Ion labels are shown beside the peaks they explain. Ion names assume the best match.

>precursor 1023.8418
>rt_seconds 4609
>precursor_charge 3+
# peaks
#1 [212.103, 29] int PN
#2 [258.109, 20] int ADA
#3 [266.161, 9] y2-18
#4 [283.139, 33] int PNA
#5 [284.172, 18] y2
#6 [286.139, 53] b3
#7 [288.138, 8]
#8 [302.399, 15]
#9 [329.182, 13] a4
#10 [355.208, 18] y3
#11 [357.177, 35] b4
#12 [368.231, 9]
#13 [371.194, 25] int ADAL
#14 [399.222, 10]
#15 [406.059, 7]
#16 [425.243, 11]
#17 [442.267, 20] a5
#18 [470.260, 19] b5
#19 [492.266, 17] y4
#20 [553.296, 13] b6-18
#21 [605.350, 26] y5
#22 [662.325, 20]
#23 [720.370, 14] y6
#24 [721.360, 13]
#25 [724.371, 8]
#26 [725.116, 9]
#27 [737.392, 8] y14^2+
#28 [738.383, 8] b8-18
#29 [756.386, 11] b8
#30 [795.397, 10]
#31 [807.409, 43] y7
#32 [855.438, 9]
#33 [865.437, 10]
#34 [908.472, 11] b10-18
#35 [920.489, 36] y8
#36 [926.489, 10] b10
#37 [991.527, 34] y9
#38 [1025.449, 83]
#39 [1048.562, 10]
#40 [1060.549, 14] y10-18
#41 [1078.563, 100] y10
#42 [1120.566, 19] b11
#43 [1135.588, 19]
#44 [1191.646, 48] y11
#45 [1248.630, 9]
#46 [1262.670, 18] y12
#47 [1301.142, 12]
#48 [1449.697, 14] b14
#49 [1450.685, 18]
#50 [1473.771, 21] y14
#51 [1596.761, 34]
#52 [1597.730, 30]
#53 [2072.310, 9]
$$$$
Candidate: VADALTNAVAH(+57.02)VDDM(+15.99)PNALSALSDLHAHK, probability 65%; another sequence or form, probability 35%

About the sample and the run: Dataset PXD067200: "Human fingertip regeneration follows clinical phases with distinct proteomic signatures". The material is from Homo sapiens. Human fingertip amputations were treated with a silicone finger cap with a reservoir from which wound fluid was collected at regular intervals during regeneration. Wound fluid proteomes were profiled by gel-based LC-MS/MS to characterize four clinically defined regeneration phases (coagulation, hypergranulation, proliferation, epithelialization). Each wound fluid sample was separated on a gel and cut into several regions that were measured separately. Experimental condition: material: wound fluid; clinical group: fingertip amputation wound; treatment: silicone finger cap. Enzymatic digestion was performed using trypsin. Acquisition was done on Q Exactive HF.